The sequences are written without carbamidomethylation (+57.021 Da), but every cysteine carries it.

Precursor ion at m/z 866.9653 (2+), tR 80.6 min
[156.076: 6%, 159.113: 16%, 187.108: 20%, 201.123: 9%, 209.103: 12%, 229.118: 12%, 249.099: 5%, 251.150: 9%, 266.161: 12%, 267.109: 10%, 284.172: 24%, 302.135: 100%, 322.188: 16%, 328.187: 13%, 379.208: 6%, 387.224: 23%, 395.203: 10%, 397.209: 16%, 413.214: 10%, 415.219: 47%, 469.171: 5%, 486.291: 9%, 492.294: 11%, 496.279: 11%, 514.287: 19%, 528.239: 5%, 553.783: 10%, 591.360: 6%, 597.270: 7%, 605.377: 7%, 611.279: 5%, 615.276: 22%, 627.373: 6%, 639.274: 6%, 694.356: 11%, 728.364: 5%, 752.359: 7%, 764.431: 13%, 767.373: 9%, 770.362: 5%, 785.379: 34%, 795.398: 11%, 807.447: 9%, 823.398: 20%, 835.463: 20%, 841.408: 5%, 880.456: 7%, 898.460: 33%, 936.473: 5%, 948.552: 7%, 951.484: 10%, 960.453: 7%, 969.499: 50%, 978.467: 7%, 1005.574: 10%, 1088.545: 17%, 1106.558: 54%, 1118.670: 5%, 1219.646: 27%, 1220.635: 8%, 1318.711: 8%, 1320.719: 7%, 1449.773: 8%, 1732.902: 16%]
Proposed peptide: SVDLVIHALGISDEHK - almost certain, 99%
Modified residues: none
Molecular formula: C76H125N21O25
Backbone bonds with an ion: 13 of 15
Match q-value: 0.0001
What each peak is:
b3: 302.135
y10: 1106.558
y9: 969.499
b4: 415.219
y7: 785.379
y8: 898.460
y11: 1219.646
y2: 284.172
a4: 387.224
y5: 615.276
b2: 187.108
b8: 835.463
b5: 514.287
y10-18: 1088.545
a2: 159.113
b4-18: 397.209
int IHA: 322.188
int VDL: 328.187
b7: 764.431
int HA: 209.103
int DL: 229.118
y2-18: 266.161
b5-18: 496.279
y3-18: 395.203
y3: 413.214
y9-18: 951.484
int EH: 267.109
b10: 1005.574
y10(2+): 553.783
int IH: 251.150
a5: 486.291
int IS: 201.123
y7-18: 767.373
y12: 1318.711
b14: 1449.773
b13: 1320.719
b9: 948.552
y5-18: 597.270
y8-18: 880.456
int HALG: 379.208
b6: 627.373
y6: 728.364
y4: 528.239
int SDEH: 469.171
int EH-18: 249.099

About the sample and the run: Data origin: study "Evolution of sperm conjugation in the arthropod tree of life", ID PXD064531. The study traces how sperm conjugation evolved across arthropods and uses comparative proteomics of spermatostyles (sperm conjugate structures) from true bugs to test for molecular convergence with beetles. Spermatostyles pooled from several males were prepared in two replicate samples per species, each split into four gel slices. Conditions of this sample: organism: Cuerna striata; material: spermatostyles (pooled from several males); extract: SDS-PAGE gel slice, in-gel tryptic digest; fraction: gel slice 3. For digestion, trypsin was used. The spectra were recorded on Orbitrap Fusion Lumos.